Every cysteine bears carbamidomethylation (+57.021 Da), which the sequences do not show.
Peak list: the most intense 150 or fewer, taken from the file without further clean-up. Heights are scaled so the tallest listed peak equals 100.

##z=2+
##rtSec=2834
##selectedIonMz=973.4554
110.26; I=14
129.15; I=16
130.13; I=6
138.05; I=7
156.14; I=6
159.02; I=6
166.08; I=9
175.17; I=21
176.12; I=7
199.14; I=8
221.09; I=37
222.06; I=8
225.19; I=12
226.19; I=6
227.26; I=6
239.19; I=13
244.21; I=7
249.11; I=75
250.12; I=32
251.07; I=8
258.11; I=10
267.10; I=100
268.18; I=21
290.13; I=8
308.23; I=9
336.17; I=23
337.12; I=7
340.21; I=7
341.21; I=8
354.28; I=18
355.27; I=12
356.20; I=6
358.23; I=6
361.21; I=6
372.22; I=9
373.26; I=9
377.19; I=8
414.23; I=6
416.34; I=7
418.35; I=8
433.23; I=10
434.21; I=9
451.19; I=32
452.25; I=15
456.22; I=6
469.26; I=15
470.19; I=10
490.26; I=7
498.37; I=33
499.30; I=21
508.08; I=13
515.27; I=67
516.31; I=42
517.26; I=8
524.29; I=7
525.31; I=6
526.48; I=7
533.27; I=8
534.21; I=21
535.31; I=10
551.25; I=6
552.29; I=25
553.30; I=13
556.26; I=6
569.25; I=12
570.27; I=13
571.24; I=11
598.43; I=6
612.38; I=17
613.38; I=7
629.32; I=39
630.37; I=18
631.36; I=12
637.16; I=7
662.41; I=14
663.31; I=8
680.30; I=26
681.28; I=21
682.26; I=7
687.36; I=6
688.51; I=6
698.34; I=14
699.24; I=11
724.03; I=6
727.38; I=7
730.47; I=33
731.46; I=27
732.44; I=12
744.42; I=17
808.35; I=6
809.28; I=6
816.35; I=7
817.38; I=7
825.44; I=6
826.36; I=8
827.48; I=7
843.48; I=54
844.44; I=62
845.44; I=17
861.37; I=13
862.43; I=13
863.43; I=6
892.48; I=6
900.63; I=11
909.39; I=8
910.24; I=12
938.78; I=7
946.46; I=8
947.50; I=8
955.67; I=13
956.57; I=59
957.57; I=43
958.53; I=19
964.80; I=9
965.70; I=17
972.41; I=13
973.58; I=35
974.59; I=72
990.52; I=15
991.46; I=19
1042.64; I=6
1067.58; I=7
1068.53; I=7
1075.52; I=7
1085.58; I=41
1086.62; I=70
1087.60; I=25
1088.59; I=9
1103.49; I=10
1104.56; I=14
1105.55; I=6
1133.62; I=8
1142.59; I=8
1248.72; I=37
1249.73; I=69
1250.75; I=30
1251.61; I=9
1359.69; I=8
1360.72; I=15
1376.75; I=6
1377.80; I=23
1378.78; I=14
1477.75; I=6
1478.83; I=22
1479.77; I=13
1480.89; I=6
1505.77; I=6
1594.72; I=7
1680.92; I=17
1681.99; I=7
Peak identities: y1+ 175.17 | y2+ 361.21 | y3+ 418.35 | y4+ 515.27 | y5+ 629.32 | y6+ 730.47 | y7+ 843.48 | y8+ 956.57 | y9+ 1085.58 | y10+ 1248.72 | y11+ 1376.75 | y12+ 1477.75 | b2+ 267.10 | b3+ 354.28 | b4+ 469.26 | b5+ 570.27 | b6+ 698.34 | b7+ 861.37 | b8+ 990.52 | b9+ 1103.49 | y7-H2O+ 825.44 | y7-NH3+ 826.36 | y9-H2O+ 1067.58 | y9-NH3+ 1068.53 | y11-NH3+ 1359.69 | b2-H2O+ 249.11 | b3-H2O+ 336.17 | b4-H2O+ 451.19 | b6-H2O+ 680.30 | a2+ 239.19 | a9+ 1075.52 | b5-H2O+ or b9++ 552.29 | Imm-W 159.02 | y5+ 13C 630.37 | y8+ 13C 957.57
First choice: EHSDTQYEILTNPGWR
Assignment confidence: 99%
Mods: none; Theoretical neutral mass: 1944.8966 Da; Precursor error: -0.2 ppm; Bonds covered: 14 of 15; Species: Exaiptasia diaphana

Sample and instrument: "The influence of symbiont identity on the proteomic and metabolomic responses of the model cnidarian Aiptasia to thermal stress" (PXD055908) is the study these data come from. The sample analysed here came from Exaiptasia diaphana. The sample: material: host tissue fraction (symbionts removed). Protein cleavage by trypsin. Spectra were acquired by HCD fragmentation; the instrument was Orbitrap Fusion Lumos. The fragment scans are low resolution (about ±0.5 m/z).